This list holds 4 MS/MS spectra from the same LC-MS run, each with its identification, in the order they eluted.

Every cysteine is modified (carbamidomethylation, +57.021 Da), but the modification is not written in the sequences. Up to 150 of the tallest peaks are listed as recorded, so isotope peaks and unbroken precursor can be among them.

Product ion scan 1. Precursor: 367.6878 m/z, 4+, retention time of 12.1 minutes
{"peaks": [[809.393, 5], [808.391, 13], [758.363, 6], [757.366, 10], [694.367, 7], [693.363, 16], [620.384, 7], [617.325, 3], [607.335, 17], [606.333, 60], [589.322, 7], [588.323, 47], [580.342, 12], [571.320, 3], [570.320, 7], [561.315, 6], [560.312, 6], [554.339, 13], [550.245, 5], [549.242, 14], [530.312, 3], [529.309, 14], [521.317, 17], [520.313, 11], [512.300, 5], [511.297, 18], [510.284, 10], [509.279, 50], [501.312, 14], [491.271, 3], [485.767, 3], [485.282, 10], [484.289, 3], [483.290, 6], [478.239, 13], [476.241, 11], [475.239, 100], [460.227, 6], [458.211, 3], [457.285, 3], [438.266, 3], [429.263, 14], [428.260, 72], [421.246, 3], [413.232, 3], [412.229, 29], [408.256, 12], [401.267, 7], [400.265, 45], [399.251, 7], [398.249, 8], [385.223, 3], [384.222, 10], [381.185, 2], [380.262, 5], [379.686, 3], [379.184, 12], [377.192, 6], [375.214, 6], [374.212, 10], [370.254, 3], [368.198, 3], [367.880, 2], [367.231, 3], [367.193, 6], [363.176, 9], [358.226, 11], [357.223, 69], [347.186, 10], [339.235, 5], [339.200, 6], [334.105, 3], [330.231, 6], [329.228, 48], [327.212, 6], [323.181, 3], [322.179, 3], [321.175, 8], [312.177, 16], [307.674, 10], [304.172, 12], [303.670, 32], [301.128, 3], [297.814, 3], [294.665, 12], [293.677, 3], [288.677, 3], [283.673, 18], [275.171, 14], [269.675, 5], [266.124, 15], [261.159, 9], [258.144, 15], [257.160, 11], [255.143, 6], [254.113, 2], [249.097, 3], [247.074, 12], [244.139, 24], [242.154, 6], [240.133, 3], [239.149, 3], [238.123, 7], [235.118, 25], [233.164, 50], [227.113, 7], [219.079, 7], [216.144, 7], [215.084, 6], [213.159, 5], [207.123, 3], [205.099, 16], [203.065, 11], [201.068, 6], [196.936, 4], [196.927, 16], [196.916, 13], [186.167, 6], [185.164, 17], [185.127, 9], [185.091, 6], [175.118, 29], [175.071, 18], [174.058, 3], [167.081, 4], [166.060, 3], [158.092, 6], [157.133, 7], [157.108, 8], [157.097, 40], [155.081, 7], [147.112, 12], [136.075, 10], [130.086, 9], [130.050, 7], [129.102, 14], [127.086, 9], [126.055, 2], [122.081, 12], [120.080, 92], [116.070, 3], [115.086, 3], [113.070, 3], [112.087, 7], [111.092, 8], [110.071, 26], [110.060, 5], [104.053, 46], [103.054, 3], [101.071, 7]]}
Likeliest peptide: RSLATMDSPPHQK
Estimated confidence: firm
Identified fragments:
ion	m/z
Imm-Q	101.071
Imm-M	104.053
Imm-H	110.071
Imm-R-NH3	112.087
y1-H2O	129.102
y1-NH3	130.086
y1	147.112
a2	216.144
b2-NH3	227.113
b2	244.139
y4++	255.143
y2-H2O	257.160
y2-NH3	258.144
y2	275.171
y5++	303.670
y5++ isotope	304.172
a3	329.228
a3 isotope	330.231
internal MDS	334.105
y6++	347.186
b3	357.223
b3 isotope	358.226
internal PHQ	363.176
b7-H2O++	379.184
b7-H2O++ isotope	379.686
a4	400.265
a4 isotope	401.267
y3	412.229
y3 isotope	413.232
b4	428.260
b4 isotope	429.263
internal PPHQ	460.227
y4-H2O	491.271
a5	501.312
y4	509.279
y4 isotope	510.284
b5-H2O	511.297
b5-H2O isotope	512.300
b5	529.309
b5 isotope	530.312
y5	606.333
y5 isotope	607.335
y6	693.363
y6 isotope	694.367
b7-H2O	757.366
b7-H2O isotope	758.363
y7	808.391
y7 isotope	809.393

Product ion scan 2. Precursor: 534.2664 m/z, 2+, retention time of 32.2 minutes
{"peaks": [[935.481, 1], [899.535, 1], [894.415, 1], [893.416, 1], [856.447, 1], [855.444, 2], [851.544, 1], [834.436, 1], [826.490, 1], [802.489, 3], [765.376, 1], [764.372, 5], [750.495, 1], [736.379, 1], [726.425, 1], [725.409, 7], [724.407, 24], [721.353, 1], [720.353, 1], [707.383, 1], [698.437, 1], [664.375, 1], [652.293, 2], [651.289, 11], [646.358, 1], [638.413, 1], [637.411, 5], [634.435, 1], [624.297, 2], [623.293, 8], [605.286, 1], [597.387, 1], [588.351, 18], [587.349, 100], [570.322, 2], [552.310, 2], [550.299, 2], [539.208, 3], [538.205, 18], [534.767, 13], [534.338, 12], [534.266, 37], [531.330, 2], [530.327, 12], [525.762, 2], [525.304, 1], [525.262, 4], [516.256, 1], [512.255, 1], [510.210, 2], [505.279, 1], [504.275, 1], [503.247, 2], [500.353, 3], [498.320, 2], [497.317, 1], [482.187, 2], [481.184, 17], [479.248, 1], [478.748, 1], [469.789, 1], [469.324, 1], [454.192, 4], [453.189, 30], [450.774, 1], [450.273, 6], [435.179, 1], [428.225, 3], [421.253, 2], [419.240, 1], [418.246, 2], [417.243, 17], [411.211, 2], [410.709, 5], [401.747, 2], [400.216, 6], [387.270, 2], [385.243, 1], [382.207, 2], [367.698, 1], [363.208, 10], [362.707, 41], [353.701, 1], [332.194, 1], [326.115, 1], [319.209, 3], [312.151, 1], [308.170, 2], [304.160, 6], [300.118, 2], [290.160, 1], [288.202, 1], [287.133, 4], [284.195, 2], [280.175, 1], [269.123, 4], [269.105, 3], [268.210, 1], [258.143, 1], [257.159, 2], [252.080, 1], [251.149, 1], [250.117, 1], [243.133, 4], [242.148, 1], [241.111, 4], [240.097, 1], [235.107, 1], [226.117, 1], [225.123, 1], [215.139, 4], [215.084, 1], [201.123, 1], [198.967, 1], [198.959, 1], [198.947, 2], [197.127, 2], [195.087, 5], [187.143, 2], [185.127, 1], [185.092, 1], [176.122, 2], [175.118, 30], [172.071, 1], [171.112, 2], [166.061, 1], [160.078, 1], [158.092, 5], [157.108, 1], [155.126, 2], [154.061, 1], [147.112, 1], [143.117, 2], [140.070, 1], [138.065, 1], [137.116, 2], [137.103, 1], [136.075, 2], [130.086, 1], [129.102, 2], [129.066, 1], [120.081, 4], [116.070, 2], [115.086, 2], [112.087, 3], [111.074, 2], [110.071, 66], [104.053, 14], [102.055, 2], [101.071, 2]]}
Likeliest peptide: [Gln->pyro-Glu]-QTMHGILER
Estimated confidence: firm
Identified fragments:
ion	m/z
Imm-Q	101.071
Imm-E	102.055
Imm-M	104.053
Imm-H	110.071
Imm-H isotope	111.074
Imm-R-NH3	112.087
internal GI-CO	143.117
y1-H2O	157.108
y1-NH3	158.092
internal GI	171.112
y1	175.118
y1 isotope	176.122
a2	185.092
internal HG	195.087
internal LE-CO	215.139
internal LE-H2O	225.123
internal MH-CO	241.111
internal LE	243.133
internal MH	269.105
internal GIL	284.195
y2-NH3	287.133
y2	304.160
internal HGI	308.170
b3-H2O	326.115
y6-H2O++	353.701
y6++	362.707
y6++ isotope	363.208
y3-NH3	400.216
y3	417.243
y3 isotope	418.246
internal HGIL	421.253
y7++	428.225
a4	453.189
a4 isotope	454.192
y8++	478.748
y8++ isotope	479.248
b4	481.184
b4 isotope	482.187
a5	510.210
precursor-H2O++	525.262
precursor-H2O++ isotope	525.762
y4	530.327
y4 isotope	531.330
precursor++	534.266
precursor++ isotope	534.767
b5	538.205
b5 isotope	539.208
y5-NH3	570.322
y5	587.349
y5 isotope	588.351
a6	623.293
a6 isotope	624.297
b6	651.289
b6 isotope	652.293
y6-NH3	707.383
y6	724.407
y6 isotope	725.409
a7	736.379
b7	764.372
b7 isotope	765.376
y7	855.444
y7 isotope	856.447
b8	893.416
b8 isotope	894.415

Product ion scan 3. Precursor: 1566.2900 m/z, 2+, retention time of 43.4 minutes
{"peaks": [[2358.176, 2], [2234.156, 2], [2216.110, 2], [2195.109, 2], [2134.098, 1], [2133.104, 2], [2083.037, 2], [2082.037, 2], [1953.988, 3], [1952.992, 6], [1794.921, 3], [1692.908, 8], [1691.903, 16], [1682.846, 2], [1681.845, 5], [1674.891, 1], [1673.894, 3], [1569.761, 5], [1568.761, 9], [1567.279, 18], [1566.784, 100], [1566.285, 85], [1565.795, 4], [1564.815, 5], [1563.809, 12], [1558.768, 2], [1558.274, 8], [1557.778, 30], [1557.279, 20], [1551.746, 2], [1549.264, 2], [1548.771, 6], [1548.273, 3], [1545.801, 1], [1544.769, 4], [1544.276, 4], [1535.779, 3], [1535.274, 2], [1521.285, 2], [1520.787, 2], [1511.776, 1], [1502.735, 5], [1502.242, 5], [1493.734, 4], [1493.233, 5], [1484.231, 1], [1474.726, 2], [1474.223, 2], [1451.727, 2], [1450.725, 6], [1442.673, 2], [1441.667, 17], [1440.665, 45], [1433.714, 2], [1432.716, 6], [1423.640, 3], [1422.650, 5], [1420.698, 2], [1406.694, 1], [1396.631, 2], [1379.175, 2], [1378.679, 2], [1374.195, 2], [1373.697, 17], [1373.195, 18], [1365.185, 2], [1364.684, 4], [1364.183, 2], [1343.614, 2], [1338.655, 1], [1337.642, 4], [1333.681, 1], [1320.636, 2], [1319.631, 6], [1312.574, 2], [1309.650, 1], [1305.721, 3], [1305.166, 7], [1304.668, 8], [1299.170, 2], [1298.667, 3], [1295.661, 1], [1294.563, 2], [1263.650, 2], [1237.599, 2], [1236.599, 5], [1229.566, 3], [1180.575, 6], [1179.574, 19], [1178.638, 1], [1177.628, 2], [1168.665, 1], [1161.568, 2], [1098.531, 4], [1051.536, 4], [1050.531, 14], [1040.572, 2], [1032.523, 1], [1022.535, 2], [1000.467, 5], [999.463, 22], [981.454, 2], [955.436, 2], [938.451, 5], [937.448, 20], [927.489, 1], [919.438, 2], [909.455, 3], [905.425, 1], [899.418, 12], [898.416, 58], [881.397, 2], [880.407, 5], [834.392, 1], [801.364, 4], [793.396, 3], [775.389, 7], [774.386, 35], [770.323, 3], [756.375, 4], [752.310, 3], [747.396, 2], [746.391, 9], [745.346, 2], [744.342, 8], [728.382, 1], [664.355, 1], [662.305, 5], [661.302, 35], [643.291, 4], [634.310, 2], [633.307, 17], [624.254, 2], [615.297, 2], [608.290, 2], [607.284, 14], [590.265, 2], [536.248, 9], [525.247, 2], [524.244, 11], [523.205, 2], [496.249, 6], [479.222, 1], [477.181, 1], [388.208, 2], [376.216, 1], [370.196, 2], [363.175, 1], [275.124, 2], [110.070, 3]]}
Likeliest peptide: ALSDHHIYLEGTLLKPNMVTPGHACTQK
Estimated confidence: firm
Identified fragments:
ion	m/z
Imm-H	110.070
internal HH	275.124
internal PGHA	363.175
y3	376.216
internal HHI	388.208
internal SDHH	477.181
a5	496.249
internal PGHAC	523.205
b5	524.244
b5 isotope	525.247
y4	536.248
y5	607.284
y5 isotope	608.290
internal PGHACT	624.254
a6	633.307
a6 isotope	634.310
b6-H2O	643.291
b6	661.302
b6 isotope	662.305
y6	744.342
y6 isotope	745.346
a7	746.391
a7 isotope	747.396
b7-H2O	756.375
b7	774.386
b7 isotope	775.389
y7	801.364
y8-H2O	880.407
y8-NH3	881.397
y8	898.416
y8 isotope	899.418
a8	909.455
b8-H2O	919.438
b8	937.448
b8 isotope	938.451
y9-H2O	981.454
y9	999.463
y9 isotope	1000.467
a9	1022.535
b9-H2O	1032.523
b9	1050.531
b9 isotope	1051.536
y10	1098.531
b10-H2O	1161.568
b10	1179.574
b10 isotope	1180.575
y11	1229.566
b11	1236.599
b11 isotope	1237.599
y23-H2O++	1295.661
b24++	1298.667
b24++ isotope	1299.170
y23++	1304.668
y23++ isotope	1305.166
a12	1309.650
b12-H2O	1319.631
b12-H2O isotope	1320.636
b12	1337.642
b12 isotope	1338.655
y12	1343.614
y24-H2O++	1364.183
y24-H2O++ isotope	1364.684
y24-H2O++ 2nd isotope	1365.185
y24++	1373.195
y24++ isotope	1373.697
y24++ 2nd isotope	1374.195
b25++	1378.679
b25++ isotope	1379.175
y13-H2O	1422.650
b13-H2O	1432.716
b13-H2O isotope	1433.714
y13	1440.665
y13 isotope	1441.667
y13 2nd isotope	1442.673
b13	1450.725
b13 isotope	1451.727
y26++	1474.223
y26++ isotope	1474.726
b27-H2O++	1484.231
b27++	1493.233
b27++ isotope	1493.734
b14-H2O	1545.801
y14-NH3	1551.746
precursor-H2O++	1557.279
precursor-H2O++ isotope	1557.778
precursor-H2O++ 2nd isotope	1558.274
precursor-H2O++ 3rd isotope	1558.768
b14	1563.809
b14 isotope	1564.815
precursor++	1566.285
precursor++ isotope	1566.784
precursor++ 2nd isotope	1567.279
y14	1568.761
y14 isotope	1569.761
b15-H2O	1673.894
b15-H2O isotope	1674.891
y15	1681.845
y15 isotope	1682.846
b15	1691.903
b15 isotope	1692.908
y16	1794.921
y18	1952.992
y18 isotope	1953.988
y19	2082.037
y19 isotope	2083.037
b19	2133.104
b19 isotope	2134.098
y20	2195.109
b20	2234.156
y21	2358.176

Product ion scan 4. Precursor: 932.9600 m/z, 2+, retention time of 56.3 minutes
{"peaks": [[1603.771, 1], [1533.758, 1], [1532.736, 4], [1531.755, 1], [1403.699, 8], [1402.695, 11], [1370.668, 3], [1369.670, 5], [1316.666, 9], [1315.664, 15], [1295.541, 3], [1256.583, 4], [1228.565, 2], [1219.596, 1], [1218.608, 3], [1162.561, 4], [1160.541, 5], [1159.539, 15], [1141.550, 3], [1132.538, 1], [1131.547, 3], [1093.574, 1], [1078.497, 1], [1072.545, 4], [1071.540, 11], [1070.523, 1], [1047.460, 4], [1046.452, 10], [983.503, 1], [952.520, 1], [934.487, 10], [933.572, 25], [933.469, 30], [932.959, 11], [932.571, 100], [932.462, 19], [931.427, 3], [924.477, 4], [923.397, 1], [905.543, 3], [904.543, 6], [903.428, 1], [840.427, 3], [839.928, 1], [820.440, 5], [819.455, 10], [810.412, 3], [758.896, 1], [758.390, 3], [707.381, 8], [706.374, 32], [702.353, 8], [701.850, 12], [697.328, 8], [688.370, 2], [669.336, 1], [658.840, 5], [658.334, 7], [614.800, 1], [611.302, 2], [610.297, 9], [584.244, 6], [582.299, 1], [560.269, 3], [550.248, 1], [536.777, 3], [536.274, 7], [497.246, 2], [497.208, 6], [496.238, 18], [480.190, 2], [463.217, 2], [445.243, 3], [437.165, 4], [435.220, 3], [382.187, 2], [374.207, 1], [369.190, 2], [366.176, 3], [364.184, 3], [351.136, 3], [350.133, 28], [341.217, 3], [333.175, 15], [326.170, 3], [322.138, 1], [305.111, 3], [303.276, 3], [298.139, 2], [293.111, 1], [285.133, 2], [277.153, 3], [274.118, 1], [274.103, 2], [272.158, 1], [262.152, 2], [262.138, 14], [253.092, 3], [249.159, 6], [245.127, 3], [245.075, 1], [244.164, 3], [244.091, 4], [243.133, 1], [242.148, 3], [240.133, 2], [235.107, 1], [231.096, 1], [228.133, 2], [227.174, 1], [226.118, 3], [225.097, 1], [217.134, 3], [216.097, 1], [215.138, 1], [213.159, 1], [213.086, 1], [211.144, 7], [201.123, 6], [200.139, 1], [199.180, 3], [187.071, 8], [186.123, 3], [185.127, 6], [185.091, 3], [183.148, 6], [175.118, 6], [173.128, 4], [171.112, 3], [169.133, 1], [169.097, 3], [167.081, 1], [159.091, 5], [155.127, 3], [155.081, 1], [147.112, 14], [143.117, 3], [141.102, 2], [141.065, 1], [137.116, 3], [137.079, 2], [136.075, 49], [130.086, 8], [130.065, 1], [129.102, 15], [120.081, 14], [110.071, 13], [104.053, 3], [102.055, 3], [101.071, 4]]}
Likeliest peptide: GQ[Deamidated]YISPFHDIPIYADK
Estimated confidence: firm
Identified fragments:
ion	m/z
Imm-H	110.071
Imm-F	120.081
y1-H2O	129.102
y1-NH3	130.086
Imm-Y	136.075
Imm-Y isotope	137.079
y1	147.112
internal SP-H2O	167.081
internal IS-CO	173.128
internal IP-CO	183.148
internal SP	185.091
b2	187.071
internal IS	201.123
internal IP	211.144
internal PF-CO	217.134
internal HD-CO	225.097
internal YA	235.107
internal PF	245.127
internal YI-CO	249.159
internal HD	253.092
y2	262.138
internal YI	277.153
internal FH	285.133
internal Q[Deamidated]Y	293.111
a3	322.138
internal DIP	326.170
y3	333.175
b3	350.133
b3 isotope	351.136
internal YIS	364.184
internal HDI	366.176
internal PIY	374.207
internal PFH	382.187
a4	435.220
internal ISPF	445.243
b4	463.217
y4	496.238
internal PFHD	497.208
y4 isotope	497.246
y9++	536.274
y9++ isotope	536.777
b5	550.248
internal PIYAD	560.269
internal PFHDI	610.297
internal PFHDI isotope	611.302
y11++	658.334
y11++ isotope	658.840
y12++	701.850
y12++ isotope	702.353
y6	706.374
y6 isotope	707.381
y13++	758.390
y13++ isotope	758.896
y7	819.455
y14++	839.928
precursor++	932.959
b9	1046.452
b9 isotope	1047.460
y9	1071.540
y9 isotope	1072.545
a10	1131.547
b10	1159.539
b10 isotope	1160.541
y10	1218.608
b11	1256.583
y11	1315.664
y11 isotope	1316.666
b12	1369.670
b12 isotope	1370.668
y12	1402.695
y12 isotope	1403.699
b13	1532.736
b14	1603.771

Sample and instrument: Organism: Homo sapiens. Sample details: strain: HEK293; material: cells; extract: total proteome; method: SILAC labelling; fraction: 13. The digestion used trypsin. MS2 fragmentation method: HCD.